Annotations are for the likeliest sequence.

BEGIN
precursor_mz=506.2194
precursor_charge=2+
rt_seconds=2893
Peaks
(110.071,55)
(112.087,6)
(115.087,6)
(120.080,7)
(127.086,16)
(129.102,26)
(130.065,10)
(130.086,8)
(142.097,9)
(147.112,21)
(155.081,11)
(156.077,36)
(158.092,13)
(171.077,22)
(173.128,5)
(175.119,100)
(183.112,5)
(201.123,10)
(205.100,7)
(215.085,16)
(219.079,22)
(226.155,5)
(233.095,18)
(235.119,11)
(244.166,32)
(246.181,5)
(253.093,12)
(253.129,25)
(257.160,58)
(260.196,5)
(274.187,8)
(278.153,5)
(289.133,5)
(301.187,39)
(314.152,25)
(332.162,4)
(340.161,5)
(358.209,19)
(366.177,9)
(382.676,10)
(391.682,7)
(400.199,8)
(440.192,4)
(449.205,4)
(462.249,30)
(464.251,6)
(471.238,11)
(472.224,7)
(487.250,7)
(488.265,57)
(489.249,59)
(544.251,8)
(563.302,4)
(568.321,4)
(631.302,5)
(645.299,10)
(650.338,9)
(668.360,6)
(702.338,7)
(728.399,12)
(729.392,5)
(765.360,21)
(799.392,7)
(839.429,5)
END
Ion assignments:
y1 +K: 147.112
y2 +L: 260.196
y5 +SES: 563.302
y6 +S: 650.338
y7 +D: 765.360
y1-H2O: 129.102
y1-NH3: 130.086
y8-NH3++: 440.192
a2: 219.079
Suggested sequence: DMDSSESLK
Posterior probability: 0.90
Mods: none
Molecular formula: C39H66N10O19S
Cleavages seen: 5 of 8
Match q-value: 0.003
Protein match: Protein KRI1 homolog (Kri1, Q8VDQ9)
Residues: 217-225
Species: Mus musculus
Measured neutral mass: 1010.424 Da

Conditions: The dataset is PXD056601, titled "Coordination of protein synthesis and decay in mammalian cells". Material from Mus musculus was analysed. The study asks how changes in global protein synthesis rates alter protein degradation and dilution rates in mammalian cells. It combines live-cell imaging and modelling with label-free proteomics of mouse fibroblasts (NIH/3T3) and mouse embryonic stem cells (CGR8) treated with cycloheximide or DMSO vehicle. The proteins underwent trypsin digestion. Spectra were acquired by HCD fragmentation; the instrument was Orbitrap Exploris 480.